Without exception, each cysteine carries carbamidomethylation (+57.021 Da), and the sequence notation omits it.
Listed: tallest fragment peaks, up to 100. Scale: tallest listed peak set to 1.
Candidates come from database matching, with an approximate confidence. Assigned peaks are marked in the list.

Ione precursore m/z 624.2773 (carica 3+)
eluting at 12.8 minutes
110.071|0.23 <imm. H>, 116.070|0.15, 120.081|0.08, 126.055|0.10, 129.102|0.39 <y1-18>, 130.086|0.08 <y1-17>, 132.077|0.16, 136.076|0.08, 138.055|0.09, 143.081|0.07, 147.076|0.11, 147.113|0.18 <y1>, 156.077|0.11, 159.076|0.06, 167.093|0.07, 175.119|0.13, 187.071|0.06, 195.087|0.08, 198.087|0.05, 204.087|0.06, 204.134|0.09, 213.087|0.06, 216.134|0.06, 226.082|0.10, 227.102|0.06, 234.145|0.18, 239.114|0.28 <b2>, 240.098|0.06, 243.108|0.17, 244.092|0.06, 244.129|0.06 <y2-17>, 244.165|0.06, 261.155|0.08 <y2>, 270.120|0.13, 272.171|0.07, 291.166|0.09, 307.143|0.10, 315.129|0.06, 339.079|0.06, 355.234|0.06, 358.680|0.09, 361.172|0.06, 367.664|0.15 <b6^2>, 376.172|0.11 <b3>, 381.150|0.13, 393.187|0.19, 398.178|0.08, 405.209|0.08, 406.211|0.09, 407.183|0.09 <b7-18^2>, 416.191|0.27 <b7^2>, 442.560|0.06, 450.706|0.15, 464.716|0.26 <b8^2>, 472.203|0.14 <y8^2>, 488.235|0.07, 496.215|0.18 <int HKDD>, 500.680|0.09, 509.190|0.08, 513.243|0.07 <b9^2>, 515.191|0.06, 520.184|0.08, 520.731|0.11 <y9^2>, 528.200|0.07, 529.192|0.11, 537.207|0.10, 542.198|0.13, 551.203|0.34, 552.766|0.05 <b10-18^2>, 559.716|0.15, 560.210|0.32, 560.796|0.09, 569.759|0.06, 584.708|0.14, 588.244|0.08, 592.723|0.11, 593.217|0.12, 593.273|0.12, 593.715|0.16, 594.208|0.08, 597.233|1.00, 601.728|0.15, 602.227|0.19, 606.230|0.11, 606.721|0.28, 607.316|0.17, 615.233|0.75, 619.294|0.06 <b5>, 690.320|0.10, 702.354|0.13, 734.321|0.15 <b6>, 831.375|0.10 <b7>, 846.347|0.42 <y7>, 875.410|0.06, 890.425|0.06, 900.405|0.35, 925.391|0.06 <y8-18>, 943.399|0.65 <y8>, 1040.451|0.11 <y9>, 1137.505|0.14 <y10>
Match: THHKDDPPPPEDDENK (0.99)
Formula: C78H115N23O31 | Theoretical neutral mass: 1869.8129 Da | Precursor error: -1.5 ppm | Explained intensity: 31% | Bonds covered: 9 of 15 | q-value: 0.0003 | Termini: one end was not made by the enzyme | Stretches of unproven order: T1-H2, K4-D5, P10-E14

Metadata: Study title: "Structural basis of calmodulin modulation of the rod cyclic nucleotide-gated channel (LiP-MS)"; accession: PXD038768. Sample species: Bos taurus. Experimental condition: material: rod outer segment membranes. Digest: trypsin. Which instrument and fragmentation? Orbitrap Exploris 480 and HCD.